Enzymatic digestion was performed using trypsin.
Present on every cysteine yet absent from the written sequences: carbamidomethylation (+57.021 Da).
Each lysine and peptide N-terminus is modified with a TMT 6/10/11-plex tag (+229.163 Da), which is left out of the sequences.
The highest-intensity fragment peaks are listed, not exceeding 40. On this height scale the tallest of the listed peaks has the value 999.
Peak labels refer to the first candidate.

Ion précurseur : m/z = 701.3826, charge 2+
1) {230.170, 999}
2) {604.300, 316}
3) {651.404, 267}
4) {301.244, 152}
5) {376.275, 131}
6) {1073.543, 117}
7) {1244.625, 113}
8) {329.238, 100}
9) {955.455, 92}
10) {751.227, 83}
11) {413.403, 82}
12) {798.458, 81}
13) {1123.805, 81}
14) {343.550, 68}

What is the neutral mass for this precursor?
1400.751 Da, obtained as 2 × (m/z − 1.00728).

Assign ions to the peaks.
376.275 → y1
651.404 → y4
798.458 → y5
1073.543 → y7
329.238 → b1
604.300 → b3
955.455 → b6
301.244 → a1
230.170 → whole tag

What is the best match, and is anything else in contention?
1) VCDFGFAK (prob. 0.99)

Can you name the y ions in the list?
y1, y4, y5 and y7.

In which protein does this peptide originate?
Ribosomal protein S6 kinase alpha-2 (RPS6KA2, Q15349), residues 552 to 559.

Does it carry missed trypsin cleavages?
Missed cleavages: none.

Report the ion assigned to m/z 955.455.
m/z 955.455 is assigned as b6, that is, the first 6 residues (VCDFGF), charge 1+.